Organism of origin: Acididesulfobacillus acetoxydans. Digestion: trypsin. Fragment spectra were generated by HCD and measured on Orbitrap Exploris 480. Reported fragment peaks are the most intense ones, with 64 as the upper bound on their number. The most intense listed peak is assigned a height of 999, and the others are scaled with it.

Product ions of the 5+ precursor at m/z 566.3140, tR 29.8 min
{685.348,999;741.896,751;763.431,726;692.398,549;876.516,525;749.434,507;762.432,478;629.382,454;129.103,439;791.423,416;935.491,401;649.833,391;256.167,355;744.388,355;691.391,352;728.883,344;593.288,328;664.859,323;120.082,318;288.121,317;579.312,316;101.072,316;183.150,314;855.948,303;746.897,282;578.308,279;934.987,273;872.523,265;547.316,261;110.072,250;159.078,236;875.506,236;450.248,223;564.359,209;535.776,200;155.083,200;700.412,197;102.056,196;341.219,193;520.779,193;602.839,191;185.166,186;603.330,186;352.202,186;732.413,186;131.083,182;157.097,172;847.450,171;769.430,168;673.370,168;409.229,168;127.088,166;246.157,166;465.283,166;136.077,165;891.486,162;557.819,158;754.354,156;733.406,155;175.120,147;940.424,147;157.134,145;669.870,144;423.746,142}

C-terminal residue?
Residue: arginine (R).

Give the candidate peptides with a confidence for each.
LTHIVQGPISAEVIALDHEGMLKEAR (confidence 99%)

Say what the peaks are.
685.348 (y12++) | 741.896 (y13++) | 692.398 (b6) | 749.434 (b7) | 791.423 (y14++) | 935.491 (y17++ iso1) | 649.833 (y11++) | 593.288 (y10++) | 664.859 (b13-NH3++) | 288.121 (int. SAE) | 101.072 (imm Q) | 855.948 (y15++) | 934.987 (y17++) | 110.072 (imm H) | 564.359 (b5) | 535.776 (y9++) | 102.056 (imm E) | 341.219 (int. IVQ) | 352.202 (b3) | 732.413 (b7-NH3) | 673.370 (b13++) | 246.157 (y2) | 465.283 (b4) | 175.120 (y1) | 423.746 (b8++)